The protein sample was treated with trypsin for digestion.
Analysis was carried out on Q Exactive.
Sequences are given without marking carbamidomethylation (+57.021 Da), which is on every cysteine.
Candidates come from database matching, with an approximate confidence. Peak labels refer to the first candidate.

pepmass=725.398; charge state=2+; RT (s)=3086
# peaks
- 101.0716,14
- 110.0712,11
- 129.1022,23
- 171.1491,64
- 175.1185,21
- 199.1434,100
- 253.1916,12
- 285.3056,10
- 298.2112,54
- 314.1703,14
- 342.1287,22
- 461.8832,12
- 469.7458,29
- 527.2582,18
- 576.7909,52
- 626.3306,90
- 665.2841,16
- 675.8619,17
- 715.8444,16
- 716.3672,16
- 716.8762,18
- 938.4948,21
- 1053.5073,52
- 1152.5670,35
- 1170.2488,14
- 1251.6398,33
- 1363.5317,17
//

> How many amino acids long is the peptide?
It has 12 residues.

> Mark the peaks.
mz,ion
175.1185,y1
938.4948,y7
469.7458,y7^2
1053.5073,y8
527.2582,y8^2
1152.5670,y9
576.7909,y9^2
1251.6398,y10
626.3306,y10^2
675.8619,y11^2
199.1434,b2
298.2112,b3
171.1491,a2
716.8762,p-NH3^2
314.1703,int. VVD

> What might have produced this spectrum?
- VVVVDCKKEAFR [99%]

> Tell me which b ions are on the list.
b2 and b3.

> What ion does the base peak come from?
m/z 199.1434 is labelled b2, which refers to the first 2 residues (VV), charge 1+.

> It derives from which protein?
Mitochondrial import inner membrane translocase subunit TIM50 (TIMM50, Q3ZCQ8, Homo sapiens), residues 244 to 255 (not unique: other genes encoding it, 1).

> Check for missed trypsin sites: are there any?
Yes, 2: after K7 and K8.